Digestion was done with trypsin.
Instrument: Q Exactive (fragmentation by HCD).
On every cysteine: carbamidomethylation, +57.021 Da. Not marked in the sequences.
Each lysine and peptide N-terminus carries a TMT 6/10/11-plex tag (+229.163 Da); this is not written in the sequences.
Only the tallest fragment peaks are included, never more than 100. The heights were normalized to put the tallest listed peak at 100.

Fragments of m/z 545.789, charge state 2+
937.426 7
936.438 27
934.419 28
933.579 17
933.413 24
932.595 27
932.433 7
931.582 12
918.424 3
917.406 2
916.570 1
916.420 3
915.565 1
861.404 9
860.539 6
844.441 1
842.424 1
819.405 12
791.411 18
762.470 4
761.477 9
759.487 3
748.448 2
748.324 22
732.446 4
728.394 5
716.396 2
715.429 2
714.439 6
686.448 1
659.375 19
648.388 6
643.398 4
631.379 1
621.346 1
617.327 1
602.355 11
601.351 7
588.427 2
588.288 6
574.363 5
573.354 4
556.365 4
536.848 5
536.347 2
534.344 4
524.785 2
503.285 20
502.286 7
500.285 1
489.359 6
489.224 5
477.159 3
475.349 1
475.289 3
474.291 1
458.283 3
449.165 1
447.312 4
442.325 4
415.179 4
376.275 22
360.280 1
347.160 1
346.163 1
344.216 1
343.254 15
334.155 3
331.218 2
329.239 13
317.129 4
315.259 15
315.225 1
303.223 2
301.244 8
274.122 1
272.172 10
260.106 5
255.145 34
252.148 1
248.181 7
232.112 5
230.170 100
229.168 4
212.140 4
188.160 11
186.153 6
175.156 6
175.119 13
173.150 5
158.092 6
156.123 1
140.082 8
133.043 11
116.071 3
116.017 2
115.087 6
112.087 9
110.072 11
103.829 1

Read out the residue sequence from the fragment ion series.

The neutral mass is 1089.563 Da for the 2+ precursor at m/z 545.789.

For the y series, read from the C-terminus and start from water plus a proton (19.018):
y1 175.119: +156.101 = R
y2 272.172: +97.053 = P
y4 489.224: +217.052 = tentatively C(+57.02) + G, order unknown
y5 588.288: +99.064 = V
y6 748.324: +160.036 = C(+57.02)
MH+ - last y ion: 342.25 = L/I with the terminal +229.16

For the b series, read from the N-terminus and start from a proton (1.007):
b1 343.254: +342.247 = L/I with the terminal +229.16
b2 503.285: +160.031 = C(+57.02)
b3 602.355: +99.070 = V
b4 659.375: +57.020 = G
b5 819.405: +160.030 = C(+57.02)
From the final b ion to the whole peptide (MH+ minus water): 253.16 = tentatively P + R, order unknown

The peptide that matches is ICVGCPR, with a calculated mass of 1089.563 Da. Caveat: nothing in these steps tells L from I.

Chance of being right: 99%
Interpreted peaks:
tag ion	230.170
y2-NH3	255.145
y6	748.324
b2	503.285
b4	659.375
a5	791.411
b1	343.254
a1	315.259
y1	175.119
b5	819.405
immonium C(cam)	133.043
b3	602.355
y2	272.172
immonium R-NH3	112.087
y5	588.288
y1-NH3	158.092
a3	574.363
y4	489.224
internal CVG	317.129
y3-NH3	415.179
internal CVGC	477.159
a2	475.289
a4	631.379